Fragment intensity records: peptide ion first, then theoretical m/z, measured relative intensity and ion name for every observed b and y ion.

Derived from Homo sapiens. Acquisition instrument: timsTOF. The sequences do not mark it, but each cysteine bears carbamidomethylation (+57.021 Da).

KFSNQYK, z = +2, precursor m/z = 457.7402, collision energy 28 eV
310.176 53 y2
438.235 85 y3
477.246 43 b4
552.278 53 y4
605.304 43 b5
639.310 95 y5
768.367 44 b6
786.378 100 y6

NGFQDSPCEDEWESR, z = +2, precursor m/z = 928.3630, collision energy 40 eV
262.151 85 y2
319.140 100 b3
391.194 70 y3
447.199 72 b4
562.226 56 b5
577.273 20 y4
649.258 88 b6
706.315 58 y5
821.342 74 y6
950.385 74 y7
1035.384 37 b9
1207.468 34 y9
1279.453 30 b11
1294.500 34 y10
1409.527 45 y11
1537.586 57 y12

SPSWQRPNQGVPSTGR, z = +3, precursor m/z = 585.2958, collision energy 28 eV
259.140 43 y5++
272.124 24 b3
308.674 35 y6++
337.185 51 y7++
371.685 38 b6++
420.212 45 b7++
420.220 22 y4
458.203 12 b4
477.233 20 b8++
506.762 28 y10++
517.273 100 y5
569.773 41 b10++
584.813 69 y11++
586.262 22 b5
616.341 20 y6
619.307 39 b11++
648.842 39 y12++
673.363 19 y7
711.350 35 b13++
741.882 46 y13++
742.363 16 b6
785.398 48 y14++
801.421 17 y8
833.924 53 y15++
1012.517 15 y10
1237.607 22 b11

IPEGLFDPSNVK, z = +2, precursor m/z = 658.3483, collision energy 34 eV
246.181 34 y2
340.187 89 b3
360.224 44 y3
397.208 44 b4
510.292 100 b5
544.309 89 y5
657.361 56 b6
659.336 36 y6
772.388 59 b7
806.404 52 y7
919.488 58 y8
956.472 16 b9
976.510 65 y9
1070.515 51 b10
1105.552 51 y10
1169.584 27 b11
1202.605 24 y11

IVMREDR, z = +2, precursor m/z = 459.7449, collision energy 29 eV
213.160 56 b2
290.146 100 y2
344.200 20 b3
419.188 31 y3
500.301 29 b4
629.344 50 b5
706.330 35 y5
744.371 85 b6
805.398 36 y6